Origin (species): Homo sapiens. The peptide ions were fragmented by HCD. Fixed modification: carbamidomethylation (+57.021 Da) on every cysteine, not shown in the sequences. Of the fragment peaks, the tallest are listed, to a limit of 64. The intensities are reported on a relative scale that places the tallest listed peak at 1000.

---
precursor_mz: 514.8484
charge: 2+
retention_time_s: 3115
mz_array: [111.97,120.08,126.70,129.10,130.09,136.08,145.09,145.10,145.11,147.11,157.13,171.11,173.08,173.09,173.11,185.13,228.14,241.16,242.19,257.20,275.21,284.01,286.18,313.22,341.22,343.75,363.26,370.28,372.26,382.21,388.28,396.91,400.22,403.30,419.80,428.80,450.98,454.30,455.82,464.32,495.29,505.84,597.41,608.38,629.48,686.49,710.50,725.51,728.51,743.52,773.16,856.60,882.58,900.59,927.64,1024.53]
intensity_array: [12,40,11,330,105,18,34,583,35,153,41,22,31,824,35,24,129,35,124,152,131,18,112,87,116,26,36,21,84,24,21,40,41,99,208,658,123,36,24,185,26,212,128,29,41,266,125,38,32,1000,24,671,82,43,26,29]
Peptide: TALGGILKKK
Est. probability: 0.99
Chemical formula: C47H89N13O12 | Mass error: +6.7 ppm | Explained intensity: 83% | Protein: Myoglobin (MB, P02144) | Residues: 71-80 | Precursor neutral mass: 1027.682 Da | Stretches of unproven order: none
Assigned peaks: 129.10 = y1-H2O; 130.09 = y1-NH3; 145.10 = a2; 147.11 = y1; 157.13 = internal AL-CO; 171.11 = internal LG; 173.09 = b2; 185.13 = internal AL; 228.14 = internal LGG; 242.19 = internal LK; 257.20 = y2-H2O; 275.21 = y2; 286.18 = b3; 341.22 = internal LGGI; 343.75 = y6++; 370.28 = internal LKK; 372.26 = y7++; 382.21 = b5-H2O; 400.22 = b5; 403.30 = y3; 428.80 = y8++; 464.32 = y9++; 495.29 = b6-H2O; 505.84 = parent-H2O++; 608.38 = b7-H2O; 629.48 = y5; 686.49 = y6; 743.52 = y7; 856.60 = y8; 882.58 = b9; 927.64 = y9